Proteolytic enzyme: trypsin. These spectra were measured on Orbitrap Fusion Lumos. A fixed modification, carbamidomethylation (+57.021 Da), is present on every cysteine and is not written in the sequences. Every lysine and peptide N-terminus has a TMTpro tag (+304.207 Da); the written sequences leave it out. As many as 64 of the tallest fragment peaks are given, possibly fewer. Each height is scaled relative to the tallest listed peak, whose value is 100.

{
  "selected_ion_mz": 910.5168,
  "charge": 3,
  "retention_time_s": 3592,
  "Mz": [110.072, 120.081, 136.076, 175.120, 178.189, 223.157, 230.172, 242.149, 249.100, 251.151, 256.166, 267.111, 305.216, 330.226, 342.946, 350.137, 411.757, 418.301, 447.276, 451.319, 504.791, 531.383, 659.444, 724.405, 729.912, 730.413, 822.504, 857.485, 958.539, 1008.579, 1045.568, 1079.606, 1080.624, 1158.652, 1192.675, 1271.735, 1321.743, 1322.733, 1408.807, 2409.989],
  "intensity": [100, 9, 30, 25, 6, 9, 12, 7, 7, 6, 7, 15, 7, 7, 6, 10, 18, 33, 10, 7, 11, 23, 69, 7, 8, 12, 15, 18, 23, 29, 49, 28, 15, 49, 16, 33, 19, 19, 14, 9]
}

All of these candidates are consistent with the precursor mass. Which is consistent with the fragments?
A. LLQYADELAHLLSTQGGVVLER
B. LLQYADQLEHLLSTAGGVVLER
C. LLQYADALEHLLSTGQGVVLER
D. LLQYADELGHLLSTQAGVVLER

Result: C, LLQYADALEHLLSTGQGVVLER. b and y ion matches: 14 for A, 6 for B, 16 for C and 6 for D.

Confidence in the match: 0.99
Fragment ions: [(110.072, "Imm-H"), (136.076, "Imm-Y"), (175.120, "y1+"), (223.157, "int. HL-CO"), (242.149, "int. LQ"), (249.100, "int. EH-H2O"), (251.151, "int. HL"), (256.166, "int. GVV"), (267.111, "int. EH"), (305.216, "intact tag"), (350.137, "int. YAD"), (418.301, "b1+"), (531.383, "b2+"), (659.444, "b3+"), (729.912, "b10++"), (730.413, "b10++ 13C"), (822.504, "b4+"), (857.485, "y8+"), (958.539, "y9+"), (1008.579, "b6+"), (1045.568, "y10+"), (1079.606, "b7+"), (1158.652, "y11+"), (1192.675, "b8+"), (1271.735, "y12+"), (1321.743, "b9+"), (1408.807, "y13+")]